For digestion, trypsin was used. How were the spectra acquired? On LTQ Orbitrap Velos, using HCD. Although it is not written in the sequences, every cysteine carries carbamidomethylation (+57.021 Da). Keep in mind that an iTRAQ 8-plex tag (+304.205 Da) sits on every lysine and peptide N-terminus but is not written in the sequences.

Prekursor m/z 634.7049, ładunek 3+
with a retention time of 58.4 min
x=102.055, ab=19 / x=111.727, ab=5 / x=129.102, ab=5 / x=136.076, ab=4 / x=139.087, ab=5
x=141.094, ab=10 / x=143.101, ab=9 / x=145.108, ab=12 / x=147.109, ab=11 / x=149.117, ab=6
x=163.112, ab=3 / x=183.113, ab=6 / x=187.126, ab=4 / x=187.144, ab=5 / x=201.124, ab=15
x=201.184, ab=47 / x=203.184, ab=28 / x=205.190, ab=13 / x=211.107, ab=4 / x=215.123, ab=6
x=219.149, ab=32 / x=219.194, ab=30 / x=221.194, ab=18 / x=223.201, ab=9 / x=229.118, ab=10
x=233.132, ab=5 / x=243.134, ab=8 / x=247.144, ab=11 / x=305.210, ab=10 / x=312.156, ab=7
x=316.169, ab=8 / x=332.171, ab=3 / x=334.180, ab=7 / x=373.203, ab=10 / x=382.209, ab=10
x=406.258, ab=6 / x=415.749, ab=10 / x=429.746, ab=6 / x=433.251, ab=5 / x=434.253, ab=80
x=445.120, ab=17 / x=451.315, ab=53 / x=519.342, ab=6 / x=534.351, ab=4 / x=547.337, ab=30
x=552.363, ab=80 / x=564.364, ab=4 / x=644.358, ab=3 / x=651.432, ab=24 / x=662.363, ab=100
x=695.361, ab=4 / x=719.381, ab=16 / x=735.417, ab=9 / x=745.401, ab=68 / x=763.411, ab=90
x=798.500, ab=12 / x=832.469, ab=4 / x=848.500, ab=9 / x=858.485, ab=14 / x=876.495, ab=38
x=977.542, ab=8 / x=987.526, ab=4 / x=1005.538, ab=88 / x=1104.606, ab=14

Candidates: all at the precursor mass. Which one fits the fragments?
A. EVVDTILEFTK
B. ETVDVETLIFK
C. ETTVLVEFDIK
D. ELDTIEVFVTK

D fits best.

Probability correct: 0.99
Labelled peaks:
* 662.363 = b3
* 763.411 = b4
* 1005.538 = b6
* 434.253 = b1
* 552.363 = y2
* 745.401 = b4-18
* 451.315 = y1
* 876.495 = b5
* 219.149 = internal VF-28
* 547.337 = b2
* 651.432 = y3
* 102.055 = immonium E
* 201.124 = internal VT
* 858.485 = b5-18
* 1104.606 = b7
* 798.500 = y4
* 247.144 = internal VF
* 229.118 = internal LD
* 305.210 = intact tag
* 848.500 = a5
* 735.417 = a4
* 977.542 = a6
* 243.134 = internal IE
* 519.342 = a2
* 406.258 = a1
* 183.113 = internal VT-18
* 987.526 = b6-18
* 534.351 = y2-18
* 644.358 = b3-18